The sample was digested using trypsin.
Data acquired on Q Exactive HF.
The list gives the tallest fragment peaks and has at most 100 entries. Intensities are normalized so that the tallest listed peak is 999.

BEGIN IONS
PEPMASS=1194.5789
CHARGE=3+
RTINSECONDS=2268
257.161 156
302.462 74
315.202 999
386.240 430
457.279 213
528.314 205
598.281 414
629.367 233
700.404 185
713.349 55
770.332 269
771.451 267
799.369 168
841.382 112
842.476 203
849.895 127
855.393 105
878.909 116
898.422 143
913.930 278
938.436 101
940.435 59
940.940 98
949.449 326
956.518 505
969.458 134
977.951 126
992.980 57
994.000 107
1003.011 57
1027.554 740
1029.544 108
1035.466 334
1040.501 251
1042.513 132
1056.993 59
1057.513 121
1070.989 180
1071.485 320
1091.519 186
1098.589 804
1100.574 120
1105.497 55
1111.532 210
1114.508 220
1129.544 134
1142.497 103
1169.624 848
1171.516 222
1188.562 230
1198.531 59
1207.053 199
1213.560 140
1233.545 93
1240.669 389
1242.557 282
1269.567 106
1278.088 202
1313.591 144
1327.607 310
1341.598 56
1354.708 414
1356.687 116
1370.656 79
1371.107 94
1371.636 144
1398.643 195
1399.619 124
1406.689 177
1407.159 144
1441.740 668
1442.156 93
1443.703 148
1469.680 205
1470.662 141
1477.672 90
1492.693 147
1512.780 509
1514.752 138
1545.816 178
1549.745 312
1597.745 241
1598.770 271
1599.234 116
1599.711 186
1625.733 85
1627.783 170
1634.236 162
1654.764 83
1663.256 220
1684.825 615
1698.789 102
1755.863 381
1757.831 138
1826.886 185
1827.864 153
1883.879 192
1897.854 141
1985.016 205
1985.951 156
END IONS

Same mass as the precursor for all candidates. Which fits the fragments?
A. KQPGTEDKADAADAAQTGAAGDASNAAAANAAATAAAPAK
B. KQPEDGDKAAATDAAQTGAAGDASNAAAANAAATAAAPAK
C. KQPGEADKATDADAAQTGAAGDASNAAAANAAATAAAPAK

KQPEDGDKAAATDAAQTGAAGDASNAAAANAAATAAAPAK (B). Matches (b and y ions) = 44 for A, 52 for B and 44 for C.

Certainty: 0.99
Peak identities: 315.202 [y(3)], 386.240 [y(4)], 457.279 [y(5)], 528.314 [y(6)], 629.367 [y(7)], 700.404 [y(8)], 771.451 [y(9)], 842.476 [y(10)], 956.518 [y(11)], 1027.554 [y(12)], 1098.589 [y(13)], 1169.624 [y(14)], 1240.669 [y(15)], 1354.708 [y(16)], 1441.740 [y(17)], 1512.780 [y(18)], 1627.783 [y(19)], 1684.825 [y(20)], 1755.863 [y(21)], 992.980 [y(24)++], 1406.689 [y(33)++], 1492.693 [y(35)++], 1663.256 [y(38)++], 257.161 [b(2)], 598.281 [b(5)], 770.332 [b(7)], 898.422 [b(8)], 969.458 [b(9)], 1040.501 [b(10)], 1111.532 [b(11)], 1327.607 [b(13)], 1398.643 [b(14)], 1469.680 [b(15)], 1597.745 [b(16)], 799.369 [b(16)++], 1698.789 [b(17)], 849.895 [b(17)++], 1826.886 [b(19)], 913.930 [b(19)++], 1897.854 [b(20)], 949.449 [b(20)++], 977.951 [b(21)++], 1035.466 [b(22)++], 1070.989 [b(23)++], 1114.508 [b(24)++], 1171.516 [b(25)++], 1207.053 [b(26)++], 1242.557 [b(27)++], 1278.088 [b(28)++], 1313.591 [b(29)++], 1598.770 [b(36)++], 1634.236 [b(37)++], 1654.764 [y(38)-NH3++], 841.382 [b(17)-NH3++], 940.435 [b(20)-H2O++], 940.940 [b(20)-NH3++], 1105.497 [b(24)-H2O++], 1198.531 [b(26)-NH3++], 1233.545 [b(27)-H2O++], 1269.567 [b(28)-NH3++], 1625.733 [b(37)-NH3++], 1370.656 [a(14)], 1188.562 [precursor-H2O+++], 1071.485 [b(23)++ isotope]